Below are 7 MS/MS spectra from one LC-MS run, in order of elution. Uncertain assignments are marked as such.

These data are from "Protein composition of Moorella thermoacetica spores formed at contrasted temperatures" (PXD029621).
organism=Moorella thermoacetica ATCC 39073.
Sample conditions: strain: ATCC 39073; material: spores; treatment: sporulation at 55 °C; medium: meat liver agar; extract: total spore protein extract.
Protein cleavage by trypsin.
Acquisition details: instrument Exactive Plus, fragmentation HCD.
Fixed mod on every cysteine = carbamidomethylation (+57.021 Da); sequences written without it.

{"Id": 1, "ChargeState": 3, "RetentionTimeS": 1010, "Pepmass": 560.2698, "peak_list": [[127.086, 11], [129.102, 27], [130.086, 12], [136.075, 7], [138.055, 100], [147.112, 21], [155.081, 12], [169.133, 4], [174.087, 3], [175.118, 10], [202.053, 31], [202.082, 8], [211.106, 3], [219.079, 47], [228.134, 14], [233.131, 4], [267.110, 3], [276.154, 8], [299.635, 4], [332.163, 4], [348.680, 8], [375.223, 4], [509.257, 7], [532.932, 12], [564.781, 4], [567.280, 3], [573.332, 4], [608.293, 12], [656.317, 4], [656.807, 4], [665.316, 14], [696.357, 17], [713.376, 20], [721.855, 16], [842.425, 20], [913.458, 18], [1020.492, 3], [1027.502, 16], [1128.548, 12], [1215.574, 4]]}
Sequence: unassigned

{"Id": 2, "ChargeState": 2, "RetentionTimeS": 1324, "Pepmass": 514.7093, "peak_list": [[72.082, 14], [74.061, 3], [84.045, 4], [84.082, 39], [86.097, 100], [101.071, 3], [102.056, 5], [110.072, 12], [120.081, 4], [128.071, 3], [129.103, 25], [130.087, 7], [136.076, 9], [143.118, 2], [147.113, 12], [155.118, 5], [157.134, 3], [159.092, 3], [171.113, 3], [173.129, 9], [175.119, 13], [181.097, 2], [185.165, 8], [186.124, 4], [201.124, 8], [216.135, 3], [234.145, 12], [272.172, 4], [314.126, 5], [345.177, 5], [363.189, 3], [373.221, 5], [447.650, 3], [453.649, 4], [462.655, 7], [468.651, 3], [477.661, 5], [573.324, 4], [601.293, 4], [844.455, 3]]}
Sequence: unidentified

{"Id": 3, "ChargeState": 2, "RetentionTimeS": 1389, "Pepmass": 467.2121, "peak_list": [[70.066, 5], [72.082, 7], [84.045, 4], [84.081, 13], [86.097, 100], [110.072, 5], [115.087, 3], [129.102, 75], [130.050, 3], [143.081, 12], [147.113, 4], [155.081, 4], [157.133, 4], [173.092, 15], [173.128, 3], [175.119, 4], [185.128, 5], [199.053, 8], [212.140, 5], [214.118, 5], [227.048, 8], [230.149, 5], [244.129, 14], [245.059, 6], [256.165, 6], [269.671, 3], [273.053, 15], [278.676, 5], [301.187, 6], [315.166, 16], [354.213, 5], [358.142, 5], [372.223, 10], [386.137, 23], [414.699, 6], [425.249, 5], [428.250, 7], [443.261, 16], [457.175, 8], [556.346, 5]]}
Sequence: none found

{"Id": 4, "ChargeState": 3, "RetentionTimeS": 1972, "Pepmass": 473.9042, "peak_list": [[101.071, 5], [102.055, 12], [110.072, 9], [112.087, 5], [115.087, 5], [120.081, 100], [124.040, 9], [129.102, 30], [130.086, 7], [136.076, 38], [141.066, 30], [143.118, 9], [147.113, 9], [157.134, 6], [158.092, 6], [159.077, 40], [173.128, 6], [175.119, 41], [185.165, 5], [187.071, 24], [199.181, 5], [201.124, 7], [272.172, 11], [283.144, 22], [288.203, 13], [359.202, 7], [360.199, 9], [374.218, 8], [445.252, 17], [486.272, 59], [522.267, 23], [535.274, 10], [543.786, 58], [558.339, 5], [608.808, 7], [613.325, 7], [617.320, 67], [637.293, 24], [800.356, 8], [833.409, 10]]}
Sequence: no reliable match

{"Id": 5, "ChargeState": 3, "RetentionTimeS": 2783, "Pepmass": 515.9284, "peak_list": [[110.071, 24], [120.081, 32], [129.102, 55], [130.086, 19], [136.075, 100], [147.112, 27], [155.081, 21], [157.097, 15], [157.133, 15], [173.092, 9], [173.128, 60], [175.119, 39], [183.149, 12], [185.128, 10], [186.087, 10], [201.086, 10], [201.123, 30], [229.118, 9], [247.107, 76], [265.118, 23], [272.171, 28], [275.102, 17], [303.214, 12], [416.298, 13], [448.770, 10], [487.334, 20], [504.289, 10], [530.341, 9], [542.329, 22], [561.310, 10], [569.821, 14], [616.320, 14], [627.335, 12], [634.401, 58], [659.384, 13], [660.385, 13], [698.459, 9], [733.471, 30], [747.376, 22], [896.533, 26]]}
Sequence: no reliable match

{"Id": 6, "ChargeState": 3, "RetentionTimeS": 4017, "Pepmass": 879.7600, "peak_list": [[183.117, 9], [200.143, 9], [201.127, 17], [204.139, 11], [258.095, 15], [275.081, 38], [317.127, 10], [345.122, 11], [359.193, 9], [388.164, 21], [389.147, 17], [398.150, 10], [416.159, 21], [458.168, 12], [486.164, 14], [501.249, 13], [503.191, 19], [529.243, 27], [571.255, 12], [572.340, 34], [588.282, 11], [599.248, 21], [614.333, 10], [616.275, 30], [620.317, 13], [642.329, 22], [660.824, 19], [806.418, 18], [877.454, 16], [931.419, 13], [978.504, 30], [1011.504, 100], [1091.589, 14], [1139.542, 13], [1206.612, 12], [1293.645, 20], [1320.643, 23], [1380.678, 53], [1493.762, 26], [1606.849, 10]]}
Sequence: none found

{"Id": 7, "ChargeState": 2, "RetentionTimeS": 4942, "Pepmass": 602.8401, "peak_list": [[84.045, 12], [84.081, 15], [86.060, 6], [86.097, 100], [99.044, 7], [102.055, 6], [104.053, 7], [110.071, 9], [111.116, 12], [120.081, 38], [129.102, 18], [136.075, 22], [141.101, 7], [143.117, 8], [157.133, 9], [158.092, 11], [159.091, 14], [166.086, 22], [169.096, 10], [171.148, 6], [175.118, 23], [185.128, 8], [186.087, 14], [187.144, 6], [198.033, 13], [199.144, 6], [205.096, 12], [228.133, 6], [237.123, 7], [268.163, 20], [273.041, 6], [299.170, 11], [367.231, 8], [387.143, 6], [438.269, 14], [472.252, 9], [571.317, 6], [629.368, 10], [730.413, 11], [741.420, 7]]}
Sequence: none found